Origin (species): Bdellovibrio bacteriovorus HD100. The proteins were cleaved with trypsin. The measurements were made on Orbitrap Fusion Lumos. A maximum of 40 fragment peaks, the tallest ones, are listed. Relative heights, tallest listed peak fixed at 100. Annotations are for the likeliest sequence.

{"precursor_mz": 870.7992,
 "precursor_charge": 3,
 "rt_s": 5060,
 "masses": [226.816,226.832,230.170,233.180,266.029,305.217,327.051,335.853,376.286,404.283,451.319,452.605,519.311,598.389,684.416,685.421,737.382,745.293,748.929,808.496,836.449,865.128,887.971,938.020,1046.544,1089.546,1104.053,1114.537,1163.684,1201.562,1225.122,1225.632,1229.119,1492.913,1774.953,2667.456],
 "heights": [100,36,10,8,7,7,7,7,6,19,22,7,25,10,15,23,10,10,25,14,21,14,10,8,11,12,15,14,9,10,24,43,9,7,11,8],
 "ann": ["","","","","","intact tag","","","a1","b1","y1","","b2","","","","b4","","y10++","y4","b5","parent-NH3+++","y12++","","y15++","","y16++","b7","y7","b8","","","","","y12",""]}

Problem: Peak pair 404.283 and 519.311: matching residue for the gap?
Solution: The match is aspartate (D): gap 115.028, residue mass 115.027.

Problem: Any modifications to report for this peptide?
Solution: Yes, this peptide carries a TMTpro tag on the N-terminus and a TMTpro tag on K17.

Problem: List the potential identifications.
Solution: (tmtpro)-VDMSVYDSFVNQISNRK(tmtpro)
Reliability: firm, 99%

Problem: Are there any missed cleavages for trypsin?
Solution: Yes; the enzyme missed 1, after R16.

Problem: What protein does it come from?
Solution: Chemotaxis protein MotB (B9G79_03135, A0A1Z3N583), residues 273 to 289.